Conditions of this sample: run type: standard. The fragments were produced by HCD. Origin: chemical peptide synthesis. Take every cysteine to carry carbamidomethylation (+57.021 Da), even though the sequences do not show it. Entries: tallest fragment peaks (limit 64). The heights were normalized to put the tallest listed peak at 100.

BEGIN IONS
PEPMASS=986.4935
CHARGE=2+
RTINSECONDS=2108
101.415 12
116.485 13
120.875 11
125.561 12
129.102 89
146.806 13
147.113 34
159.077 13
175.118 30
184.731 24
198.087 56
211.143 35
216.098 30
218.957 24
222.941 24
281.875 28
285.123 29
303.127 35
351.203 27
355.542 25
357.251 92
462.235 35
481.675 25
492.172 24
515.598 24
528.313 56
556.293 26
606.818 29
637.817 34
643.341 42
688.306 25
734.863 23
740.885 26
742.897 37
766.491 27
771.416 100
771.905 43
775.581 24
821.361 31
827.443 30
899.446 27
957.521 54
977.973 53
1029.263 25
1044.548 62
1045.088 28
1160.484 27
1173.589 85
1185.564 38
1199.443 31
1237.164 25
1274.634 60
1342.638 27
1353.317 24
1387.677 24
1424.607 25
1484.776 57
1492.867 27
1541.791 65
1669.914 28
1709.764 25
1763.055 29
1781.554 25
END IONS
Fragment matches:
771.416 y14^2
357.251 y3
129.102 y1-H2O
1173.589 y10
1541.791 y14
1044.548 y9
1274.634 y11
1484.776 y13
528.313 y5
198.087 b3-H2O
957.521 y8
977.973 p-NH3^2
643.341 y6
742.897 y13^2
211.143 int PL
303.127 b4
147.113 y1
637.817 y11^2
216.098 b3
285.123 b4-H2O
159.077 int SA
Shortlist:
#1 GSASQGPLTESWKDGNPLK, 0.99
Elemental formula: C85H134N24O30; Precursor mass error: +1.4 ppm; Observed mass: 1970.972 Da; Order not fixed by the main ion series: G1-A3, P7-L8, W12-K13, G15-N16, P17-L18